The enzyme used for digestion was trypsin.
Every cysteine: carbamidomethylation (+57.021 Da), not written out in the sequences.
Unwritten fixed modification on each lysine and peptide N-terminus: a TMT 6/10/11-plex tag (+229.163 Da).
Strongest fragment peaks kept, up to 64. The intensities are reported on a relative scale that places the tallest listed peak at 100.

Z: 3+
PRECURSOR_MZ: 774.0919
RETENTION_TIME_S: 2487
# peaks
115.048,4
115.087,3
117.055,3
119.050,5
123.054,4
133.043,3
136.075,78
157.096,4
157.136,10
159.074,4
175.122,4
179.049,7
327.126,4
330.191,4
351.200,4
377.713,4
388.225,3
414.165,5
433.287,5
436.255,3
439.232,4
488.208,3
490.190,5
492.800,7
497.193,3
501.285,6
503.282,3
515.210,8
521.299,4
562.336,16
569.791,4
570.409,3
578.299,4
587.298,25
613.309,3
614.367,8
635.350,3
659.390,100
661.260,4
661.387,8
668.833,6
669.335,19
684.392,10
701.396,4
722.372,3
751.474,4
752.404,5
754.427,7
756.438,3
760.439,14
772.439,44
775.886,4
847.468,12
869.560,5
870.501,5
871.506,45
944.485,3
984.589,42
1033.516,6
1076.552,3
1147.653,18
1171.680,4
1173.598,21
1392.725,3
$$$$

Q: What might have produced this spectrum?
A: AEAISAVLYPNDSTPEGK, 90%

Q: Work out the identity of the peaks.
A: 659.390 [y4], 136.075 [immonium Y], 871.506 [b7], 772.439 [b6], 984.589 [b8], 587.298 [y9++], 1173.598 [y9], 1147.653 [b9], 562.336 [y3], 760.439 [y5], 847.468 [y6], 614.367 [b4], 515.210 [internal PNDST], 754.427 [b6-H2O], 501.285 [b3], 668.833 [y10++], 490.190 [internal YPND], 578.299 [y9-H2O++], 701.396 [b5], 944.485 [y7-H2O]

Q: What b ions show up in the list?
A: b3, b4, b5, b6, b7, b8 and b9.

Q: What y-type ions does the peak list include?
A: y3, y4, y5, y6, y9 and y10.

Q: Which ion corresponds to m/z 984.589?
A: The peak at m/z 984.589 is assigned to b8, which represents the first 8 residues (AEAISAVL), charge 1+.

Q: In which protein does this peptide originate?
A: Alpha-1,4 glucan phosphorylase (HaLaN_16242, A0A699Z9L1, Haematococcus lacustris), residues 314 to 331 (not unique: other genes encoding it, 1).